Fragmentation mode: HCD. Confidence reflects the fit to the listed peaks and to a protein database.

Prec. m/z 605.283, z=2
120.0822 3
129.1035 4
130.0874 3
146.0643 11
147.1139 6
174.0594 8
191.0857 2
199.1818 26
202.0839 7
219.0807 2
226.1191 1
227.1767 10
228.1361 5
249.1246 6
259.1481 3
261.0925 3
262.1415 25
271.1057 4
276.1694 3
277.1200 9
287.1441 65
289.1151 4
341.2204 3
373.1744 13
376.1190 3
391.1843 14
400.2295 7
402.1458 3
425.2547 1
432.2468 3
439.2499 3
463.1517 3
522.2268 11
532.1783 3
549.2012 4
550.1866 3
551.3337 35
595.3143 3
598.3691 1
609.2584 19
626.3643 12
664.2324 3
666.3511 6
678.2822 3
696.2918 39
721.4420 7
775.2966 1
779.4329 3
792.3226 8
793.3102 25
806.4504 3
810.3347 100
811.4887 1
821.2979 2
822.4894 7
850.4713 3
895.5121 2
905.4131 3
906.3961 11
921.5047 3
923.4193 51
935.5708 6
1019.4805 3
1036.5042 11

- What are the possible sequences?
  - (+42.01)-MLLNSSMEDK	99%

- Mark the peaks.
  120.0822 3 ?
129.1035 4 y1-H2O
130.0874 3 y1-NH3
146.0643 11 a1
147.1139 6 y1
174.0594 8 b1
191.0857 2 int SM-CO
199.1818 26 int LL-CO
202.0839 7 int NS
219.0807 2 int SM
226.1191 1 ?
227.1767 10 int LL
228.1361 5 int LN
249.1246 6 ?
259.1481 3 a2
261.0925 3 int ME
262.1415 25 y2
271.1057 4 int NSS-H2O
276.1694 3 ?
277.1200 9 ?
287.1441 65 b2
289.1151 4 int NSS
341.2204 3 int LLN
373.1744 13 y3-H2O
376.1190 3 int MED
391.1843 14 y3
400.2295 7 b3
402.1458 3 ?
425.2547 1 ?
432.2468 3 ?
439.2499 3 ?
463.1517 3 int SMED
522.2268 11 y4
532.1783 3 ?
549.2012 4 ?
550.1866 3 ?
551.3337 35 ?
595.3143 3 ?
598.3691 1 ?
609.2584 19 y5
626.3643 12 ?
664.2324 3 ?
666.3511 6 ?
678.2822 3 y6-H2O
696.2918 39 y6
721.4420 7 ?
775.2966 1 ?
779.4329 3 ?
792.3226 8 y7-H2O
793.3102 25 y7-NH3
806.4504 3 ?
810.3347 100 y7
811.4887 1 ?
821.2979 2 ?
822.4894 7 ?
850.4713 3 ?
895.5121 2 ?
905.4131 3 y8-H2O
906.3961 11 y8-NH3
921.5047 3 ?
923.4193 51 y8
935.5708 6 ?
1019.4805 3 y9-NH3
1036.5042 11 y9

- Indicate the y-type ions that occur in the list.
  y1, y2, y3, y4, y5, y6, y7, y8 and y9.

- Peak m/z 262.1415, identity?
  mz=262.1415; ion=y2; description=the last 2 residues (DK), charge 1+